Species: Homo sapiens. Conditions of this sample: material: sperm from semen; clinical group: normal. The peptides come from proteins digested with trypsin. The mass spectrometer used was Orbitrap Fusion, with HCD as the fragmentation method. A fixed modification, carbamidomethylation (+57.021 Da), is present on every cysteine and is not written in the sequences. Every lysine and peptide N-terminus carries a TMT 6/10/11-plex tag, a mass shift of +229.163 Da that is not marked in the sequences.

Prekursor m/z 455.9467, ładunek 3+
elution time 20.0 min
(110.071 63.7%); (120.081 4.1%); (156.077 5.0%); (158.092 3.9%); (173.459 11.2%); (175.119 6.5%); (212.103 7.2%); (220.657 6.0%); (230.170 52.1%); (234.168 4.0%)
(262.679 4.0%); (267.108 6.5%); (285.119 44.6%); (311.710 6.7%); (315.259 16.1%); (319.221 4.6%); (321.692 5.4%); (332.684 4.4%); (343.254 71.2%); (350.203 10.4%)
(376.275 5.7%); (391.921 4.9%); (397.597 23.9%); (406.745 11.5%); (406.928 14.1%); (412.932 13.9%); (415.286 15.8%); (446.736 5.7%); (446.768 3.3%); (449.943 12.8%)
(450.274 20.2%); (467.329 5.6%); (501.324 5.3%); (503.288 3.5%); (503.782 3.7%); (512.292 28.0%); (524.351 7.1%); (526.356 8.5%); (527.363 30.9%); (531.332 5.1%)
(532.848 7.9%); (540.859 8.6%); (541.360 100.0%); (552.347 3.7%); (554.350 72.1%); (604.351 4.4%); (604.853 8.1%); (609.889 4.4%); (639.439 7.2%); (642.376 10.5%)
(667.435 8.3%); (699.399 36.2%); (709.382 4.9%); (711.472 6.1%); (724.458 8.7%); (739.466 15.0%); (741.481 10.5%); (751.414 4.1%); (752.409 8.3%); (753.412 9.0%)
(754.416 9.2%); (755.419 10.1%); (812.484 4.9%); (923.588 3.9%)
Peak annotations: 110.071 imm(H), 212.103 int PN, 230.170 intact tag, 267.108 y_2-H2O, 285.119 y_2, 315.259 a_1, 321.692 y_3²⁺, 343.254 b_1, 350.203 y_4²⁺, 406.745 y_5²⁺, 415.286 int GK, 449.943 precursor-H2O³⁺, 450.274 precursor-NH3³⁺, 503.288 y_7-H2O²⁺, 503.782 y_7-NH3²⁺, 512.292 y_7²⁺, 526.356 a_3, 532.848 b_6-NH3²⁺, 541.360 b_6²⁺, 552.347 int GKH, 554.350 b_3, 609.889 b_7²⁺, 639.439 a_4, 642.376 y_3, 667.435 b_4, 699.399 y_4, 724.458 b_5, 739.466 int PNLGK, 812.484 y_5
Candidates, best first:
1. LPNLGKHE	secure
Precursor mass error: +0.1 ppm
Intensity explained: 71%
Cleavages seen: 6 of 7
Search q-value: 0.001
Protein: Creatine kinase B-type (CKB, P12277)
Location: 299-306
Species: Homo sapiens
Observed mass: 1364.818 Da
Specificity: one end was not made by the enzyme
Residues the ladder does not order: P2-N3